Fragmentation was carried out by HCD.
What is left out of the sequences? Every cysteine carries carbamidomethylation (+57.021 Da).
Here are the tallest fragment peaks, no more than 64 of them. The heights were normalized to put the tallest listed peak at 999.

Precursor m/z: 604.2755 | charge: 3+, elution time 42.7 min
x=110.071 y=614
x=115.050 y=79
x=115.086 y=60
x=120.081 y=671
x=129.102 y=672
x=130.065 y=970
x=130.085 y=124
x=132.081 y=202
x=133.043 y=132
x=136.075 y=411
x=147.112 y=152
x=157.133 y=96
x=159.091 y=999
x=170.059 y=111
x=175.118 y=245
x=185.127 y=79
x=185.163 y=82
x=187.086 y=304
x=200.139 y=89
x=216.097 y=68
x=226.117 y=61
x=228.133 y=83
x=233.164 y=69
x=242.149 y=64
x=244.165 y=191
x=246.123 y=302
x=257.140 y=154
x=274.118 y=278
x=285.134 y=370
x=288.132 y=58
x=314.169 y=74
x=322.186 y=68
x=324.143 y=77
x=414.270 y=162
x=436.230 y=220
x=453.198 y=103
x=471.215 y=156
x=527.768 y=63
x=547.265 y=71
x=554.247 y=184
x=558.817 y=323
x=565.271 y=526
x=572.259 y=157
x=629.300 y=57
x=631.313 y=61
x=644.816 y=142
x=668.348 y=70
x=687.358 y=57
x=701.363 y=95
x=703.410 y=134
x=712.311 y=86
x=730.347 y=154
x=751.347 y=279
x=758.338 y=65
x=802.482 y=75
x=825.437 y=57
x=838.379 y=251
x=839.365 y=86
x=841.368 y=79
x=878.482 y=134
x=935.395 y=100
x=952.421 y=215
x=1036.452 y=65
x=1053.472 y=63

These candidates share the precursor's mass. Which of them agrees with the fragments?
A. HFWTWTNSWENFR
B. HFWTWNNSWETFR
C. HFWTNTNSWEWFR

HFWTWTNSWENFR, option A. Tally of matched b and y ions: 12 for A, 7 for B and 5 for C.

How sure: high, 99%
Ion assignments: y1 (175.12) | y2 (322.19) | y3 (436.23) | y4 (565.27) | y5 (751.35) | y6 (838.38) | y7 (952.42) | y8 (1053.47) | b2 (285.13) | b3 (471.22) | b4 (572.26) | b5 (758.34) | y4-18 (547.27) | y7-17 (935.40) | y8-17 (1036.45) | b3-18 (453.20) | b4-18 (554.25) | b6-18 (841.37) | a2 (257.14) | a5 (730.35) | int. TN (216.10) | int. SW-28 (246.12) | int. SW (274.12) | int. WT (288.13) | imm(H) (110.07) | imm(F) (120.08) | imm(W) (159.09)